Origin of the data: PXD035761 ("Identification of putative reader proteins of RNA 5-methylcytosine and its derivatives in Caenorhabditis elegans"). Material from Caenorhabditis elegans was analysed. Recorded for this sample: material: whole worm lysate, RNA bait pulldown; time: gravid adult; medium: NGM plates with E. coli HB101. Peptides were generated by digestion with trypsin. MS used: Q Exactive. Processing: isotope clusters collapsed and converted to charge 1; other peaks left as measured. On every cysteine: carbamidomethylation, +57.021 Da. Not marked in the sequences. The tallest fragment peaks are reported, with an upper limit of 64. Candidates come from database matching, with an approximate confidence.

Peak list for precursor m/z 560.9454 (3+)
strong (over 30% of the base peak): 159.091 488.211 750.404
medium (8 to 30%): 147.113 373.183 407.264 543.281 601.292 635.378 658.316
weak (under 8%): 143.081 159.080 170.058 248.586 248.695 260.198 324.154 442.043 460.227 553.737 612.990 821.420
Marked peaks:
m/z 147.113: y1 +K
m/z 260.198: y2 +L
m/z 407.264: y3 +F
m/z 635.378: y5 +VE
m/z 750.404: y6 +D
m/z 373.183: b3 +RTD
m/z 488.211: b4 +D
m/z 601.292: b5 +I
m/z 658.316: b6 +G
m/z 460.227: y7-NH3^2+
m/z 159.091: W immonium
Peptide call: RTDDIGSWDVEFLK
Probability correct: 0.99
Calculated monoisotopic mass: 1679.8155 Da
Backbone bonds with an ion: 9 of 13
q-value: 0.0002
Source protein: Skp1-related protein (skr-1, G5ECU1)
Species: Caenorhabditis elegans